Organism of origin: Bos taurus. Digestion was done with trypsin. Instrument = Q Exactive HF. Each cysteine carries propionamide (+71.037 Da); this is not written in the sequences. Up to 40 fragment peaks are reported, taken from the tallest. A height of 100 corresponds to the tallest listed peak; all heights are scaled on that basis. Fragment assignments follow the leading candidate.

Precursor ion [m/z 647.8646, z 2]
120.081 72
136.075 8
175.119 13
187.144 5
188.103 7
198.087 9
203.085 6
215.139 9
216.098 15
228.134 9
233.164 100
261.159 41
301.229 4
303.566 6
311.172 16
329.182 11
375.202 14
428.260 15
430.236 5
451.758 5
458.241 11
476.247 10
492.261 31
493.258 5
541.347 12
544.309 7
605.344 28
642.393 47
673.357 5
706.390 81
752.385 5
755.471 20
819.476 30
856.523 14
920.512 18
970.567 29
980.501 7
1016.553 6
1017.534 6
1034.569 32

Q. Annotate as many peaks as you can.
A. 175.119 y1 +R, 492.261 y4 +GM[Oxidation]I, 605.344 y5 +L, 706.390 y6 +T, 819.476 y7 +L, 920.512 y8 +T, 1034.569 y9 +N, 261.159 b2 +FL, 375.202 b3 +N, 476.247 b4 +T, 428.260 y4-64, 541.347 y5-64, 642.393 y6-64, 856.523 y8-64, 451.758 y8-18^2, 970.567 y9-64, 1016.553 y9-18, 1017.534 y9-17, 458.241 b4-18, 673.357 b6-17, 233.164 a2, 187.144 TL-28 internal, 188.103 NT-28 internal, 198.087 NT-18 internal, 215.139 TL internal, 216.098 NT internal, 228.134 LN internal, 311.172 LNT-18 internal, 329.182 LNT internal, 120.081 Imm-F

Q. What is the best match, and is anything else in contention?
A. FLNTLTLGM[Oxidation]IR, confident

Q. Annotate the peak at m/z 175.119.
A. The m/z 175.119 peak is y1, meaning the last residue (R), charge 1+.

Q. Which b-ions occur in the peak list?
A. b2, b3 and b4.

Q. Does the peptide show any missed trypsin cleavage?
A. Count: 0.

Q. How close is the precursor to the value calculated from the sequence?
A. Taking 647.8630 as the calculated m/z, the error equals +2.4 ppm.